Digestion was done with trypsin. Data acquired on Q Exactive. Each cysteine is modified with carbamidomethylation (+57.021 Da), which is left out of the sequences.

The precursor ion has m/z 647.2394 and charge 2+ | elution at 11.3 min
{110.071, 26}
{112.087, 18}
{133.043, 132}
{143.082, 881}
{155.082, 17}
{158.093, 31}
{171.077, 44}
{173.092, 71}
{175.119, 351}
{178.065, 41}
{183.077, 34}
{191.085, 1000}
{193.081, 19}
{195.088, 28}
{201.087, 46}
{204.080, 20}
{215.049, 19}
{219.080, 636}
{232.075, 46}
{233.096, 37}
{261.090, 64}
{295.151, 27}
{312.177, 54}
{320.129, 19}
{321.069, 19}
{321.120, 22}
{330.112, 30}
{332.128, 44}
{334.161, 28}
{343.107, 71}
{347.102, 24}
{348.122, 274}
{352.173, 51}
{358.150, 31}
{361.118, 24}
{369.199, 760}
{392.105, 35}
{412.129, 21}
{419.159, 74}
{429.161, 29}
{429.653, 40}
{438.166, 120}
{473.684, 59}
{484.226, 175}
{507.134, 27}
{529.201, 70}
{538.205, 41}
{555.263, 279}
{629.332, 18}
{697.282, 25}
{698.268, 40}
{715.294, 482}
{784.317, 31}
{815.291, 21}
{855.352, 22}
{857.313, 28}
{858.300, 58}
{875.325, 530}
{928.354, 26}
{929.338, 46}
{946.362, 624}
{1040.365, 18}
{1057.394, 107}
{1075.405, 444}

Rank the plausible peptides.
SMEACCADGHR, probability 0.99

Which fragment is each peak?
175.119: y1, 312.177: y2, 369.199: y3, 484.226: y4, 555.263: y5, 715.294: y6, 358.150: y6²⁺, 875.325: y7, 438.166: y7²⁺, 946.362: y8, 473.684: y8²⁺, 1075.405: y9, 538.205: y9²⁺, 219.080: b2, 348.122: b3, 419.159: b4, 158.093: y1-NH3, 295.151: y2-NH3, 352.173: y3-NH3, 697.282: y6-H2O, 698.268: y6-NH3, 857.313: y7-H2O, 858.300: y7-NH3, 429.161: y7-H2O²⁺, 429.653: y7-NH3²⁺, 928.354: y8-H2O, 929.338: y8-NH3, 1057.394: y9-H2O, 529.201: y9-H2O²⁺, 330.112: b3-H2O, 191.085: a2, 320.129: a3, 173.092: internal EA-CO, 183.077: internal EA-H2O, 195.088: internal GH, 201.087: internal EA, 204.080: internal AC-CO, 232.075: internal AC, 233.096: internal ME-CO, 261.090: internal ME, 321.069: internal CC, 332.128: internal MEA, 343.107: internal EAC-H2O, 347.102: internal CAD, 361.118: internal EAC, 392.105: internal ACC, 507.134: internal CCAD, 110.071: imm. H, 112.087: imm. R-NH3, 133.043: imm. C(cam)

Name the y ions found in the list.
y1, y2, y3, y4, y5, y6, y7, y8 and y9.

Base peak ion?
Assignment for m/z 191.085: a2, i.e. the first 2 residues (SM), charge 1+, minus CO.

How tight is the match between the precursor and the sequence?
From the calculated m/z, 647.2421, an error of -4.2 ppm follows.